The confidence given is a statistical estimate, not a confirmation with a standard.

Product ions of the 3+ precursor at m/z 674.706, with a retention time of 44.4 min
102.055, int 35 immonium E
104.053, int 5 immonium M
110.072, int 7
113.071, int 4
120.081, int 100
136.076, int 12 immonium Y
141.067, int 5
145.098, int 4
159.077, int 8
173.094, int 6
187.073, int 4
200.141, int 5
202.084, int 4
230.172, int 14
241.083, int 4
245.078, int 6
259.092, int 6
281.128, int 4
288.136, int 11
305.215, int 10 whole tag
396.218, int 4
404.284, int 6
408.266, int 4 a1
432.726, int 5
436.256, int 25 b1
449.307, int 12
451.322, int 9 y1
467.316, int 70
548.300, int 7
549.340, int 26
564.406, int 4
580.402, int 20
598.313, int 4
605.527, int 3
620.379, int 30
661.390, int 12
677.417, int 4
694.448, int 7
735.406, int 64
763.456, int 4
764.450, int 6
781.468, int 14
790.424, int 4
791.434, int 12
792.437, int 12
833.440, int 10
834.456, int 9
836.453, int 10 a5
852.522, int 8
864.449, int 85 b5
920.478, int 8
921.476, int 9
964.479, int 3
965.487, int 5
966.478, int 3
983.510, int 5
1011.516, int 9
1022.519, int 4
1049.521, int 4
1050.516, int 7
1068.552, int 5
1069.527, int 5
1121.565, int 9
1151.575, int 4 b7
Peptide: [+304.2071]-MTPETWTSYVAK[+304.2071]
Match confidence: fairly confident
Mods: a TMTpro tag on the N-terminus and a TMTpro tag on K12 | Chemical formula: C80[13C]14H146N16[15N]4O26S | Share of listed intensity explained: 24% | Cleavages seen: 4 of 11 | Residues whose order the peaks leave open: T2-T5, W6-T7, S8-A11

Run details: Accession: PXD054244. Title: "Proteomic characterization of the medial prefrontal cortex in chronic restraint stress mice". Sample from Mus musculus. The sample: material: medial prefrontal cortex. The peptides result from digestion with trypsin. Spectrometer: Orbitrap Fusion Lumos.